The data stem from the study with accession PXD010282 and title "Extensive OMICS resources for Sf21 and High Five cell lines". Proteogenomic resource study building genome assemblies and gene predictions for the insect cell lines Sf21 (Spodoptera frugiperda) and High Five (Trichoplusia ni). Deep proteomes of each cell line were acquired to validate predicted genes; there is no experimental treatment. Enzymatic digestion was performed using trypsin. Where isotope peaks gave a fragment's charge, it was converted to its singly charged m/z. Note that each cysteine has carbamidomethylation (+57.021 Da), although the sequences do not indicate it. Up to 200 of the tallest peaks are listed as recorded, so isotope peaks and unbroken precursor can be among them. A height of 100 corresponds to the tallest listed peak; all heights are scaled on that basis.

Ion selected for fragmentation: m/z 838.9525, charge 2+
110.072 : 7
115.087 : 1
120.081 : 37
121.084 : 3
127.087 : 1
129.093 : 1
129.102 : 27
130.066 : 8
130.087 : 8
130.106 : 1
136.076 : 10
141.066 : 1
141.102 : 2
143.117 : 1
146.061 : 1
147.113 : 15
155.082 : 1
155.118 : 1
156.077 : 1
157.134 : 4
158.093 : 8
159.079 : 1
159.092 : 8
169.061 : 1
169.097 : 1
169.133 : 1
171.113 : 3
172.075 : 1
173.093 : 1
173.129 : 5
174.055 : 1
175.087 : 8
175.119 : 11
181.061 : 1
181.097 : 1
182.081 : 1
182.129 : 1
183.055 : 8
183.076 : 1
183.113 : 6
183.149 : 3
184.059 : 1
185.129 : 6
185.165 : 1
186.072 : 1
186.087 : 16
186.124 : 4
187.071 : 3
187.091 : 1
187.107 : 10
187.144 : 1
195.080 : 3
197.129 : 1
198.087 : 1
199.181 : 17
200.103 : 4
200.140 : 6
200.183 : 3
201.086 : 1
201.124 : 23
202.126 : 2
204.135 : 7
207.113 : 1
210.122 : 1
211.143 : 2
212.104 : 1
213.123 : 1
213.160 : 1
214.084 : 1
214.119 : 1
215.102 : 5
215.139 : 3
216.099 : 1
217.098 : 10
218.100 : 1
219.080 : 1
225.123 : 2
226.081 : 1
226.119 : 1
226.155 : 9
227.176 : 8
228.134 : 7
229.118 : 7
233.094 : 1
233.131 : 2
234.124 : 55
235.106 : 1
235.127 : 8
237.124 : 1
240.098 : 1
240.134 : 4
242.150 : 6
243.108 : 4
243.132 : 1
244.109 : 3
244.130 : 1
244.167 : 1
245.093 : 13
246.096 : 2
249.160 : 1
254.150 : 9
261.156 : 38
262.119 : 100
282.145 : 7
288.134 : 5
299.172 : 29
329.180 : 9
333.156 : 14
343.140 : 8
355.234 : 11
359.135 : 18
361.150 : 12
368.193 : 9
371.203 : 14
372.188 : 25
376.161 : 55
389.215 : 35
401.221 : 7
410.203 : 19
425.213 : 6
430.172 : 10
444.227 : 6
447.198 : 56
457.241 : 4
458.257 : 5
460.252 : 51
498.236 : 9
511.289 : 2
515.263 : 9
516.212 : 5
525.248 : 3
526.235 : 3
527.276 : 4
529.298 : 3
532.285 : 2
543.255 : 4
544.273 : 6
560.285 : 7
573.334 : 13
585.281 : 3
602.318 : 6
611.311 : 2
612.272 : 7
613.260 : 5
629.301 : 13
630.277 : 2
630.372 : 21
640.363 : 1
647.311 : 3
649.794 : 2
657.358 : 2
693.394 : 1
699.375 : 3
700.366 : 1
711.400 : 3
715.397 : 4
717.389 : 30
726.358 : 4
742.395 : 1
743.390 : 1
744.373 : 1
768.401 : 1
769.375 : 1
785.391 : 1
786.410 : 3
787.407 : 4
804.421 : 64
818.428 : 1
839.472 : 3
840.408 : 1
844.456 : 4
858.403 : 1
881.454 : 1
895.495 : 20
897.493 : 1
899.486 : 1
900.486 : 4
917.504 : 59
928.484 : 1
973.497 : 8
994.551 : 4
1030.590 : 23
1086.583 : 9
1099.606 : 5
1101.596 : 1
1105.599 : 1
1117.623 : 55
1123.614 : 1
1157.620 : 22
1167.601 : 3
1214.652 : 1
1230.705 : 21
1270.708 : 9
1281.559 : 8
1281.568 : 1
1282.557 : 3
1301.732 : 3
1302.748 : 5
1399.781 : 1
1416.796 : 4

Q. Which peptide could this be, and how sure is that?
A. NFNALSILSSGLAQGGK
Chance of being right: 99%

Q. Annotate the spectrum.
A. y1 +K = 147.113; y2 +G = 204.135; y3 +G = 261.156; y4 +Q = 389.215; y5 +A = 460.252; y6 +L = 573.334; y8 +SG = 717.389; y9 +S = 804.421; y10 +L = 917.504; y11 +I = 1030.590; y12 +S = 1117.623; y13 +L = 1230.705; y14 +A = 1301.732; b2 +NF = 262.119; b3 +N = 376.161; b4 +A = 447.198; b5 +L = 560.285; b6 +S = 647.311; y1-H2O = 129.102; y1-NH3 = 130.087; y2-H2O = 186.124; y2-NH3 = 187.107; y3-NH3 = 244.130; y4-H2O = 371.203; y4-NH3 = 372.188; y8-H2O = 699.375; y8-NH3 = 700.366; y9-H2O = 786.410; y10-H2O = 899.486; y10-NH3 = 900.486; y12-H2O = 1099.606; b2-NH3 = 245.093; b3-NH3 = 359.135; b4-NH3 = 430.172; b5-NH3 = 543.255; b6-H2O = 629.301; b7-H2O = 742.395; a2 = 234.124; a5 = 532.285; internal GL-CO = 143.117; internal AL-CO = 157.134; internal NA-CO = 158.093; internal GL = 171.113; internal LS-CO = 173.129; internal LS-H2O = 183.113; internal AL = 185.129; internal NA = 186.087; internal IL-CO = 199.181; internal AQ = 200.103; internal LS = 201.124; internal IL = 227.176; internal GLA = 242.150; internal QGG = 243.108; internal NAL = 299.172; internal SGLA = 329.180; internal FNA = 333.156; Imm-F = 120.081; Imm-F iso1 = 121.084; y1-H2O iso1 = 130.106; internal NA iso1 = 187.091; internal IL-CO iso1 = 200.183; internal LS iso1 = 202.126; a2 iso1 = 235.127; b2-NH3 iso1 = 246.096

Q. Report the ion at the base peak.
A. Ion b2 is the peak at m/z 262.119: the first 2 residues (NF), charge 1+.

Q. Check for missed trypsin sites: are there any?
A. No missed sites.

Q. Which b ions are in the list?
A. b2, b3, b4, b5 and b6.

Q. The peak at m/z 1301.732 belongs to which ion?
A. That's y14 at m/z 1301.732, in other words the last 14 residues (ALSILSSGLAQGGK), charge 1+.